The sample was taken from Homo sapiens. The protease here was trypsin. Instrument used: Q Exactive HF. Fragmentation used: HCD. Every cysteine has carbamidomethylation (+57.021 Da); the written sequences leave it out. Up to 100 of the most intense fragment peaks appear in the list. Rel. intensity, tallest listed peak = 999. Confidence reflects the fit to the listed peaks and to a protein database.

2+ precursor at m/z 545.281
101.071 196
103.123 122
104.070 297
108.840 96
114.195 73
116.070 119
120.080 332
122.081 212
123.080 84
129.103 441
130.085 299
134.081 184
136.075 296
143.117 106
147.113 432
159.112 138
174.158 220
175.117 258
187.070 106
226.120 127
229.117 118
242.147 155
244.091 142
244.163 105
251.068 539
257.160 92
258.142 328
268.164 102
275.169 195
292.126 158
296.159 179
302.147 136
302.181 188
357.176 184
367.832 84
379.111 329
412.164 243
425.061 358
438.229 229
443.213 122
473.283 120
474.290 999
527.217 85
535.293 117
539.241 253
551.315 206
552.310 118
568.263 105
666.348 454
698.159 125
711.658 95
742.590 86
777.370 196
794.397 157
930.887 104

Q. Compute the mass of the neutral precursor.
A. The neutral mass is 1088.547 Da, from (m/z − 1.00728) × 2.

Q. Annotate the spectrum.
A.
- y1 +K, 147.11
- y2 +Q, 275.17
- y3 +Y, 438.23
- y4 +L, 551.32
- y5 +D, 666.35
- y6 +Q, 794.40
- b3 +[Gln->pyro-Glu]-QAL, 296.16
- b5 +QD, 539.24
- y1-H2O, 129.10
- y1-NH3, 130.09
- y2-H2O, 257.16
- y2-NH3, 258.14
- y6-NH3, 777.37
- a3, 268.16
- internal-LQD, 357.18
- imm. Q, 101.07
- imm. Y, 136.08

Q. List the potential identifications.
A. [Gln->pyro-Glu]-QALQDLYQK - 0.99

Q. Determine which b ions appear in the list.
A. b3 and b5.